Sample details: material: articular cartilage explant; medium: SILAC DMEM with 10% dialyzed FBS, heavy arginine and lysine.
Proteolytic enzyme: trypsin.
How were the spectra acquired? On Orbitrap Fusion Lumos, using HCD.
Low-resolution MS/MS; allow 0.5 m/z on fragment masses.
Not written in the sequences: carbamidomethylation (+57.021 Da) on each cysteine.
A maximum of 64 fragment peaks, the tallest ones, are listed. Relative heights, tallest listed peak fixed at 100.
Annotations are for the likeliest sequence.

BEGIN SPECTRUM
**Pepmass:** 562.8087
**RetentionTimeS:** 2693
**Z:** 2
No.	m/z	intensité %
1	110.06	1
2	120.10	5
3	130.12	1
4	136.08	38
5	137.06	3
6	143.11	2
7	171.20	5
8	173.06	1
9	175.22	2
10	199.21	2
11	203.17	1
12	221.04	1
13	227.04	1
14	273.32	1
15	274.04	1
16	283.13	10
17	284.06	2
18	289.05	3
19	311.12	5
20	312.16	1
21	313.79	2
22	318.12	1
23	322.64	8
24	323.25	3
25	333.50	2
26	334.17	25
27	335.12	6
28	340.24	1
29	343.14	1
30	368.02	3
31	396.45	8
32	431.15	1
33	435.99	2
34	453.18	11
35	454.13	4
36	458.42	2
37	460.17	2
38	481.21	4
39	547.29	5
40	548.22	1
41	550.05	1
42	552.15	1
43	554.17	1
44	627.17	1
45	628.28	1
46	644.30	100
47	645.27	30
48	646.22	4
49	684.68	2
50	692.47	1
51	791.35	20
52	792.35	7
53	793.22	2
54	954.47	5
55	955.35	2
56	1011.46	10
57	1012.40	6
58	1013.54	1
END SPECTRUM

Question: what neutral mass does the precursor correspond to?
That works out to 1123.603 Da: (m/z − 1.00728) × 2.

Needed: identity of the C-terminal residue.
R = arginine.

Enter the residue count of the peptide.
It has 10 residues.

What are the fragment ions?
547.29: y5; 644.30: y6; 322.64: y6(2+); 791.35: y7; 396.45: y7(2+); 954.47: y8; 1011.46: y9; 171.20: b2; 334.17: b3; 481.21: b4; 453.18: a4; 120.10: immonium F; 136.08: immonium Y; 548.22: y5 M+1; 645.27: y6 M+1; 792.35: y7 M+1; 955.35: y8 M+1; 1012.40: y9 M+1

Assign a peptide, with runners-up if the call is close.
LGYFPSSVVR (99%)

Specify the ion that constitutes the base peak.
You are looking at y6 at m/z 644.30, which corresponds to the last 6 residues (PSSVVR), charge 1+.

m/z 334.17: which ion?
Ion b3 is the peak at m/z 334.17: the first 3 residues (LGY), charge 1+.

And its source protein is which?
MIA SH3 domain containing (MIA, A0A8D0Q6L4), residues 99 to 108.

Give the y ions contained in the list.
y5, y6, y7, y8 and y9.